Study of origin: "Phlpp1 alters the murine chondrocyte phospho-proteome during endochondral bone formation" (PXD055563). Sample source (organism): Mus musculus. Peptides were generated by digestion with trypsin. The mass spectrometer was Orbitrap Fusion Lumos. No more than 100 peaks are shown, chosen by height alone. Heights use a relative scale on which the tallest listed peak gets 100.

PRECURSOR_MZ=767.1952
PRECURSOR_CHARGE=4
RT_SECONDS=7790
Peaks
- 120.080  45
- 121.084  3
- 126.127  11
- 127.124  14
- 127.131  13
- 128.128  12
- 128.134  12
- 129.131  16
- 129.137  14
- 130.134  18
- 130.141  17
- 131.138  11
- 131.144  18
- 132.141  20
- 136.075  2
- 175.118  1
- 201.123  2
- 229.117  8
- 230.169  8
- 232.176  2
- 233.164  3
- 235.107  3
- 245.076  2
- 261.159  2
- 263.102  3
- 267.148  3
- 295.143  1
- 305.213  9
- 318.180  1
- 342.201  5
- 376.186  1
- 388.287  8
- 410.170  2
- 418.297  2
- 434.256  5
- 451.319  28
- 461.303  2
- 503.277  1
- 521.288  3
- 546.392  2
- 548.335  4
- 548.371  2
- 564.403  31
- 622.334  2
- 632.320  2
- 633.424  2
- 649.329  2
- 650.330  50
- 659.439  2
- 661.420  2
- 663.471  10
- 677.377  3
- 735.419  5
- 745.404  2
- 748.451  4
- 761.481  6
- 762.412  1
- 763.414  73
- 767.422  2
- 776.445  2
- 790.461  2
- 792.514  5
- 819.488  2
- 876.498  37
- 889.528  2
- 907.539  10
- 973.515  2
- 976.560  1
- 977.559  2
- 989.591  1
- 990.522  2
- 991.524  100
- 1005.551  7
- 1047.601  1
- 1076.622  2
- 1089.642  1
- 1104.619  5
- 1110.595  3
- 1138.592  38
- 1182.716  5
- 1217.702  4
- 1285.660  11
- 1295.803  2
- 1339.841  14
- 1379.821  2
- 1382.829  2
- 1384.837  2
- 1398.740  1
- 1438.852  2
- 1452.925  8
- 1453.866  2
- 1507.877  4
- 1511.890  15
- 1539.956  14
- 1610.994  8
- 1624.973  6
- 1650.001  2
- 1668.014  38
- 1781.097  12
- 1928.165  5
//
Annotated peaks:
991.524 → b6
763.414 → b4
650.330 → b3
120.080 → immonium F
1138.592 → b7
1668.014 → y10
876.498 → b5
564.403 → y2
451.319 → y1
132.141 → tag reporter
131.144 → tag reporter
130.134 → tag reporter
130.141 → tag reporter
129.131 → tag reporter
1539.956 → y8
127.124 → tag reporter
1339.841 → y6
129.137 → tag reporter
127.131 → tag reporter
128.134 → tag reporter
128.128 → tag reporter
1781.097 → y11
1285.660 → b8
126.127 → tag reporter
131.138 → tag reporter
907.539 → y5
663.471 → y3
305.213 → tag ion
1610.994 → y9
229.117 → int(ID)
1452.925 → y7
761.481 → y8-H2O++
434.256 → b1
1928.165 → y12
792.514 → y4
735.419 → a4
342.201 → int(IID)
748.451 → int(SLK(+304.21)D)
548.335 → int(K(+304.21)D)
235.107 → int(DF-CO)
121.084 → immonium F iso1
677.377 → int(K(+304.21)DE)
1110.595 → a7
263.102 → int(DF)
521.288 → b2
267.148 → int(FF-CO)
233.164 → int(FL-CO)
661.420 → y6-H2O++
1650.001 → y10-H2O
622.334 → a3
633.424 → int(SLK(+304.21))
776.445 → int(K(+304.21)DEV)
790.461 → int(LK(+304.21)DE)
889.528 → y5-H2O
973.515 → b6-H2O
245.076 → int(DE)
201.123 → int(SL)
261.159 → int(FL)
546.392 → y2-H2O
745.404 → b4-H2O
632.320 → b3-H2O
410.170 → int(DFF)
376.186 → int(IDF)
503.277 → b2-H2O
1398.740 → b9
318.180 → int(FLG)
295.143 → int(FF)
Best hit: (+304.21)-ESEIIDFFLGASLK(+304.21)DEVLK(+304.21)
ID confidence: secure, 99%
Modified residues: a TMTpro tag on the N-terminus, a TMTpro tag on K14 and a TMTpro tag on K19
Chemical formula: C123[13C]21H232N24[15N]6O41
Explained intensity: 89%
Backbone bonds with an ion: 18 of 18
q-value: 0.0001
Protein: Small ribosomal subunit protein uS5 (Rps2, P25444)
Residues: 90-108
Neutral mass: 3064.752 Da
Order not shown by the fragments: none